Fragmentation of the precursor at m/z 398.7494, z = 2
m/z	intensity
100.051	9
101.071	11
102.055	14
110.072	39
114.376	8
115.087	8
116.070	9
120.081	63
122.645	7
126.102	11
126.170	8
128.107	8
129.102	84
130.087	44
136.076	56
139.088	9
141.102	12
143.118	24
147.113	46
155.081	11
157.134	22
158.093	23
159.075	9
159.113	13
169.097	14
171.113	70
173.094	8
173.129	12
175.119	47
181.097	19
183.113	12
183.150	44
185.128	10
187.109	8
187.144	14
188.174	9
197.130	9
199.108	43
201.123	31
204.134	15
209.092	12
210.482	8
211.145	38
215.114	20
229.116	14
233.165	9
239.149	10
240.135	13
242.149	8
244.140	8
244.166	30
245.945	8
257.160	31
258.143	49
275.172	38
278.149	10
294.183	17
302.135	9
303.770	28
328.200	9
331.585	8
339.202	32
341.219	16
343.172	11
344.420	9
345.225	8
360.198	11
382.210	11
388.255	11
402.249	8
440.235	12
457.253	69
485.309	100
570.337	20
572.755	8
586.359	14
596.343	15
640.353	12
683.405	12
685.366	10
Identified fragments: 147.11 (y1), 275.17 (y2), 388.26 (y3), 485.31 (y4), 586.36 (y5), 683.41 (y6), 211.15 (b2), 129.10 (y1-H2O), 130.09 (y1-NH3), 257.16 (y2-H2O), 258.14 (y2-NH3), 294.18 (b3-H2O), 183.15 (a2), 339.20 (internal-PIQ), 101.07 (Imm-Q)
Peptide call: IPTPIQK
Estimated confidence: firm
Not ruled out: none close
Monoisotopic mass: 795.4854 Da | Mass error: -1.5 ppm | Cleavages seen: 6 of 6 | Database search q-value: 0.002 | Measured neutral mass: 795.484 Da | Order not shown by the fragments: none

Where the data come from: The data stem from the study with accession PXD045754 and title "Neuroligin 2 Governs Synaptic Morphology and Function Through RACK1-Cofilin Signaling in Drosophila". Species sampled: Drosophila melanogaster. Experimental condition: extract: affinity pull-down. Protein digestion was performed with trypsin. MS2 spectra: HCD, acquired on Q Exactive.